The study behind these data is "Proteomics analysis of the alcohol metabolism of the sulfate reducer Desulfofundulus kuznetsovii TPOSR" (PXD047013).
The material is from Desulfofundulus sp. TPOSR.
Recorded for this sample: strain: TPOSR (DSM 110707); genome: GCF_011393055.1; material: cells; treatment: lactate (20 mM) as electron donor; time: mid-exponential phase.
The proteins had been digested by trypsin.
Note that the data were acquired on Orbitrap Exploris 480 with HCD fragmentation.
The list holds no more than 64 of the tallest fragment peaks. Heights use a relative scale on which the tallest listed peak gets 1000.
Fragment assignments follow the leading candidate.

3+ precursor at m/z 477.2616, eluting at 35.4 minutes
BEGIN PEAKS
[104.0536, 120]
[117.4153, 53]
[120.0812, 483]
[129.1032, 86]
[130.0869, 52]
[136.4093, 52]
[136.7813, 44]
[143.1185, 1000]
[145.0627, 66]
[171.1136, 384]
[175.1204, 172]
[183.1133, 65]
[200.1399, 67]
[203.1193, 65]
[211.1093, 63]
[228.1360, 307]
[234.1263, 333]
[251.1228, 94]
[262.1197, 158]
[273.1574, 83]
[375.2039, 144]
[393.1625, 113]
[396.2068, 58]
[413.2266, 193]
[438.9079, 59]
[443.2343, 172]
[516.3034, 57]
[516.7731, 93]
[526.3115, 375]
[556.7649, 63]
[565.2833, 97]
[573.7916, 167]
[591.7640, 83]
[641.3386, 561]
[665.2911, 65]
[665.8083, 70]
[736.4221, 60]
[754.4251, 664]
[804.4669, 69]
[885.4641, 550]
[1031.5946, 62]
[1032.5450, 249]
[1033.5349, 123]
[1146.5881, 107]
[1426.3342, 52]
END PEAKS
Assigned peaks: 175.1204 y1+ +R, 413.2266 y3+ +HT, 526.3115 y4+ +L, 641.3386 y5+ +D, 754.4251 y6+ +L, 885.4641 y7+ +M, 443.2343 y7++, 1032.5450 y8+ +F, 516.7731 y8++, 1146.5881 y9+ +N, 573.7916 y9++, 171.1136 b2+ +AV, 565.2833 y9-NH3++, 143.1185 a2+, 200.1399 int(IN-CO), 228.1360 int(IN), 234.1263 int(NF-CO), 262.1197 int(NF), 375.2039 int(INF), 393.1625 int(NFM), 104.0536 immonium M, 120.0812 immonium F
Sequence: AVINFMLDLHTR 99%
Theoretical neutral mass: 1428.7548 Da | Precursor mass error: +5.7 ppm | Matched intensity: 81% | Backbone bonds with an ion: 9 of 11 | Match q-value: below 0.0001